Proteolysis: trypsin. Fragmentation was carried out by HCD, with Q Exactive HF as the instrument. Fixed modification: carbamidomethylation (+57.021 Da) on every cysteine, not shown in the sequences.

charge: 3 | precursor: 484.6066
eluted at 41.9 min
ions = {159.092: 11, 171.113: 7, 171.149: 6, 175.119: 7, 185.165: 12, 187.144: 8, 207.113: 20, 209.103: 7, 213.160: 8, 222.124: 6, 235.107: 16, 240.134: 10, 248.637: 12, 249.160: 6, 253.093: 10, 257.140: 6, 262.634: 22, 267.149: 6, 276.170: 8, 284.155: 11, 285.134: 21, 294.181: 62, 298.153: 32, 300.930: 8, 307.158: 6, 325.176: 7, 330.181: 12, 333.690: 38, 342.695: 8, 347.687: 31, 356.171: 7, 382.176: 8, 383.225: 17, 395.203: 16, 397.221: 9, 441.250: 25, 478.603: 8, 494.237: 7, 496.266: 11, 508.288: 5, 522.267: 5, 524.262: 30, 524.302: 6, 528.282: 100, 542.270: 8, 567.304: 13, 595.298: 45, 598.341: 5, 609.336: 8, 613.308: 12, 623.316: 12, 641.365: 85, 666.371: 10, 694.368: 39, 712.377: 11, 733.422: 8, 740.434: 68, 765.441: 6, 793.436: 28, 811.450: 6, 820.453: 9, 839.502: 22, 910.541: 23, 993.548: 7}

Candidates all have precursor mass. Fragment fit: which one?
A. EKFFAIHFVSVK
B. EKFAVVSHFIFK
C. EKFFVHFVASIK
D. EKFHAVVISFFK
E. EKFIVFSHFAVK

EKFHAVVISFFK, labeled D.

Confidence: high, 99%
Peak identities: 528.282 = y4, 641.365 = y5, 740.434 = y6, 294.181 = y2, 595.298 = b5-H2O, 694.368 = b6-H2O, 298.153 = b5-H2O^2+, 347.687 = b6-H2O^2+, 524.262 = b4-H2O, 793.436 = b7-H2O, 441.250 = y3, 910.541 = y8, 839.502 = y7, 262.634 = b4-H2O^2+, 285.134 = internal FH, 207.113 = internal SF-CO, 235.107 = internal SF, 613.308 = b5, 185.165 = internal VI-CO, 712.377 = b6, 240.134 = b2-H2O, 397.221 = b7-H2O^2+, 213.160 = internal VI, 542.270 = b4, 478.603 = parent-H2O^3+, 382.176 = internal SFF, 276.170 = y2-H2O, 993.548 = b9-H2O, 171.113 = internal AV, 209.103 = internal HA, 356.171 = internal FHA, 307.158 = b5^2+, 257.140 = internal FH-CO, 524.302 = y9^2+, 811.450 = b7